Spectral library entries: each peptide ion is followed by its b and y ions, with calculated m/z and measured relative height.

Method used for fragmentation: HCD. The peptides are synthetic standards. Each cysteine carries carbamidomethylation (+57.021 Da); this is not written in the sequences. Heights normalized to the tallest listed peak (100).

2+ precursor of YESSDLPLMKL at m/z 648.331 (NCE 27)
132.102 9 y1
260.197 17 y2
293.113 53 b2
380.145 5 b3
391.237 7 y3
601.374 36 y5
714.458 13 y6
829.485 8 y7
916.517 16 y8
1003.549 100 y9
1036.466 6 b9
1132.592 16 y10

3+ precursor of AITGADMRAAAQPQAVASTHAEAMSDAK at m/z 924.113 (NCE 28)
147.113 20 y1
185.128 28 b2
218.150 37 y2
286.176 8 b3
333.177 11 y3
420.209 11 y4
479.742 10 b10^2+
480.216 9 y9^2+
551.249 10 y5
609.775 13 y12^2+
622.286 23 y6
727.364 17 b15^2+
751.329 23 y7
807.383 23 y16^2+
816.403 11 b8
822.366 15 y8
887.440 8 b9
958.477 11 b10
959.425 22 y9
1029.515 24 b11
1060.473 17 y10
1147.505 19 y11
1157.573 100 b12
1218.542 30 y12
1293.605 13 y26^2+
1312.613 11 b27^2+
1317.610 14 y13
1388.647 11 y14

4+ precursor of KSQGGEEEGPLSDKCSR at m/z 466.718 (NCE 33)
172.600 3 b3^2+
175.119 36 y1
216.134 9 b2
262.151 13 y2
275.642 4 y4^2+
321.496 11 y8^3+
333.155 4 y5^2+
340.503 4 y9^3+
344.193 9 b3
358.664 2 b7^2+
376.671 40 y6^2+
401.214 8 b4
422.182 11 y3
423.185 6 b8^2+
433.213 25 y7^2+
458.236 24 b5
481.740 47 y8^2+
510.251 100 y9^2+
550.277 18 y4
556.765 2 b11^2+
574.772 38 y10^2+
587.278 30 b6
639.293 11 y11^2+
665.304 12 y5
716.321 13 b7
752.336 35 y6
865.420 8 y7

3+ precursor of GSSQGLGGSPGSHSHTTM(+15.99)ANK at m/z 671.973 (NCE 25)
145.061 2 b2
360.151 5 b4
417.173 4 b5
530.257 8 b6
587.278 3 b7
642.294 17 y12^2+
685.810 3 y13^2+
714.320 20 y14^2+
742.831 100 y15^2+
799.373 23 y16^2+
827.884 54 y17^2+
828.385 46 b10
891.913 5 y18^2+
935.429 2 y19^2+

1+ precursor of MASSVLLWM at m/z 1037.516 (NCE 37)
203.085 100 b2
290.117 50 b3
336.138 30 y2
377.149 24 b4
476.217 38 b5
589.301 12 b6
888.465 4 b8

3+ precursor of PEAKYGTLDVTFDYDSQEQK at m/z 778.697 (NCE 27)
147.113 14 y1
227.103 27 b2
275.171 13 y2
298.140 14 b3
404.214 10 y3
426.235 11 b4
430.729 8 b8^2+
488.243 79 b9^2+
532.273 8 y4
537.777 45 b10^2+
580.249 10 y9^2+
588.301 36 b11^2+
589.298 8 b5
619.305 39 y5
630.773 4 y10^2+
646.320 7 b6
719.348 29 b13^2+
734.332 43 y6
747.367 12 b7
858.394 7 b15^2+
860.451 14 b8
897.395 53 y7
975.478 30 b9
1012.422 100 y8
1054.495 8 y18^2+
1074.547 24 b10
1119.016 8 y19^2+
1159.490 67 y9
1175.594 16 b11
1260.538 46 y10
1359.606 5 y11
1474.633 4 y12

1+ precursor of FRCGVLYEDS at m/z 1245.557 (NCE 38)
106.050 16 y1
304.177 85 b2
464.207 27 b3
521.229 26 b4
620.297 16 b5
733.381 22 b6
1025.487 44 b8
1140.514 100 b9